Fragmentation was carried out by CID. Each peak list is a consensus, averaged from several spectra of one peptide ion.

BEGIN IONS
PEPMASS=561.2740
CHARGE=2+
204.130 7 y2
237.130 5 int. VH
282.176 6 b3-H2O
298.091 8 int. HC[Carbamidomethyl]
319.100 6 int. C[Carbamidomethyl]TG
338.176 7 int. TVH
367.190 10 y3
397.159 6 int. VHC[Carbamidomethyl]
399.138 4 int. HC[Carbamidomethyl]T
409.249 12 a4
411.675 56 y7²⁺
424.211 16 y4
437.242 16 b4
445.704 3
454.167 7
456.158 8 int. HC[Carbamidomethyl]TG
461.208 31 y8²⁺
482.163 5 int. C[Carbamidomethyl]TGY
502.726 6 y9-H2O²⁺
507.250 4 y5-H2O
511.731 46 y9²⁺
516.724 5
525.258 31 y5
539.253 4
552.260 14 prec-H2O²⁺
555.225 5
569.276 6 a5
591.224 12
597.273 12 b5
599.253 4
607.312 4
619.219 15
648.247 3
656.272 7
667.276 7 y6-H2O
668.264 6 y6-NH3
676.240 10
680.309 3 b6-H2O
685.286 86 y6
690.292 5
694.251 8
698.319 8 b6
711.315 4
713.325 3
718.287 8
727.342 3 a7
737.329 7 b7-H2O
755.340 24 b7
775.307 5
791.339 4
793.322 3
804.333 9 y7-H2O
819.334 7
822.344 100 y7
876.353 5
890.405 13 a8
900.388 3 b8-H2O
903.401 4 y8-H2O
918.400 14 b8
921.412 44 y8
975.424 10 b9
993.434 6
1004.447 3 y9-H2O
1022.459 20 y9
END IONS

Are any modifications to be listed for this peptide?
Yes. Modification entry: carbamidomethylation on C5.

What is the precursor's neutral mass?
The m/z less the proton mass (1.00728), all multiplied by 2, is 1120.533 Da.

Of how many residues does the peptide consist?
10 amino acid residues.

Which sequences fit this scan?
VTVHC[Carbamidomethyl]TGYGK - 99%

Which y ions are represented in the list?
y2, y3, y4, y5, y6, y7, y8 and y9.